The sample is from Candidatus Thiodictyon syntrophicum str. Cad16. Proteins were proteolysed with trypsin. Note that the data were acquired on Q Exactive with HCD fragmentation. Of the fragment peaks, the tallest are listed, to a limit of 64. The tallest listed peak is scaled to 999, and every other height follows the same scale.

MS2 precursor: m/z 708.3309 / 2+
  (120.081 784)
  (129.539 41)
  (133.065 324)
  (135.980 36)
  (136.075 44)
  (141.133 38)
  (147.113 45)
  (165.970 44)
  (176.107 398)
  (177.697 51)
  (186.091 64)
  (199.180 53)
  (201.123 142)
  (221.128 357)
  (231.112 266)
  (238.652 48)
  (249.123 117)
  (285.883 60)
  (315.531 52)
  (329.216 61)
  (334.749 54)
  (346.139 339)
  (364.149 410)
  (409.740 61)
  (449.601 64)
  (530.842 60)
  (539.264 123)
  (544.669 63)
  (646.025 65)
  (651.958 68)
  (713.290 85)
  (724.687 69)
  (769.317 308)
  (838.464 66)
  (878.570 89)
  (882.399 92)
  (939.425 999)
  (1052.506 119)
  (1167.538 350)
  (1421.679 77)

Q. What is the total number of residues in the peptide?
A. Length: 12 residues.

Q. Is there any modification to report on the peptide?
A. No modification to report.

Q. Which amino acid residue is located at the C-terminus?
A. K, that is, lysine.

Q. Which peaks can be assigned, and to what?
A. 939.425 y8, 120.081 immonium F, 364.149 b3, 221.128 a2, 1167.538 y10, 346.139 b3-H2O, 769.317 y6, 231.112 b2-H2O, 539.264 y4, 1052.506 y9, 249.123 b2, 882.399 y7, 147.113 y1

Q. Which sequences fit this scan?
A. FTDLGIDDNFMK
Posterior probability: 0.99

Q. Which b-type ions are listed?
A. b2 and b3.

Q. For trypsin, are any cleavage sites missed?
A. It has none.

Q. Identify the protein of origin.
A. DUF1269 domain-containing protein (THSYN_08145, A0A2K8U5S1), residues 94 to 105.

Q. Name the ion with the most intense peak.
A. mz=939.425; ion=y8; description=the last 8 residues (GIDDNFMK), charge 1+